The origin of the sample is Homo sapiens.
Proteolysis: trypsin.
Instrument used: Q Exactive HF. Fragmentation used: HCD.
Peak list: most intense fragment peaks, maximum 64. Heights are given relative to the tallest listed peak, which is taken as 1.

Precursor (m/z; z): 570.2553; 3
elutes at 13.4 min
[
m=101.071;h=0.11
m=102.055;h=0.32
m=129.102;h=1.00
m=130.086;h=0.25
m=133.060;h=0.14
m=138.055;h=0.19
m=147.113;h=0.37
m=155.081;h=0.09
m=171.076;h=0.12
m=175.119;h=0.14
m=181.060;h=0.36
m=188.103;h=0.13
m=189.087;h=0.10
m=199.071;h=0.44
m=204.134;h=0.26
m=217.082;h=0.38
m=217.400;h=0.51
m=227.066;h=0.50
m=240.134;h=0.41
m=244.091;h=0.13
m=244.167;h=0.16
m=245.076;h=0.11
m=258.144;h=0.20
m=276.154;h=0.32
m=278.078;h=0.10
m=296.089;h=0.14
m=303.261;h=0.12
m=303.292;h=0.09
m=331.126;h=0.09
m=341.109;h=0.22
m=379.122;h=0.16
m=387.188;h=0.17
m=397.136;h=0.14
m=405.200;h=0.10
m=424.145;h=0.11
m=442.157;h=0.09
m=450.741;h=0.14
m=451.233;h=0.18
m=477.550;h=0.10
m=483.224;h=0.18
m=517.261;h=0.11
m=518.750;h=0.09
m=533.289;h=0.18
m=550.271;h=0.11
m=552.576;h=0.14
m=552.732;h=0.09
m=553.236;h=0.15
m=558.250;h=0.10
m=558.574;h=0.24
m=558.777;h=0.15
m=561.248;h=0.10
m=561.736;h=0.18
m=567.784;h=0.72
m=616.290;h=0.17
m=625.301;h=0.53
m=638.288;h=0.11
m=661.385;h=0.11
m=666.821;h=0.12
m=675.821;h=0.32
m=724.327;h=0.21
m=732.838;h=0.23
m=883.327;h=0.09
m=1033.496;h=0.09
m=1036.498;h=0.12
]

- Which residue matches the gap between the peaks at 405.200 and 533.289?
  gap=128.089; residue=lysine (K); residue mass=128.095

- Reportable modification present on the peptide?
  No.

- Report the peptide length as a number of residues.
  A total of 14 residues.

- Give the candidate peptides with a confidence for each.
  EDNTDTDQEKKEEK - firm, 99%

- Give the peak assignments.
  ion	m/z
y1-H2O	129.102
y9(2+)	567.784
y10(2+)	625.301
b2-H2O	227.066
a2	217.082
y1	147.113
a1	102.055
y2	276.154
y11(2+)	675.821
y1-NH3	130.086
y12(2+)	732.838
b3-H2O	341.109
y12-NH3(2+)	724.327
y2-H2O	258.144
y4	533.289
y7-NH3(2+)	451.233
y3-H2O	387.188
y10-H2O(2+)	616.290
y9-H2O(2+)	558.777
y7-H2O(2+)	450.741
int. DQ	244.091
y11-H2O(2+)	666.821
y5	661.385
imm. Q	101.071
b2	245.076
y8(2+)	517.261
y3	405.200
b4-H2O	442.157
y8	1033.496
a3	331.126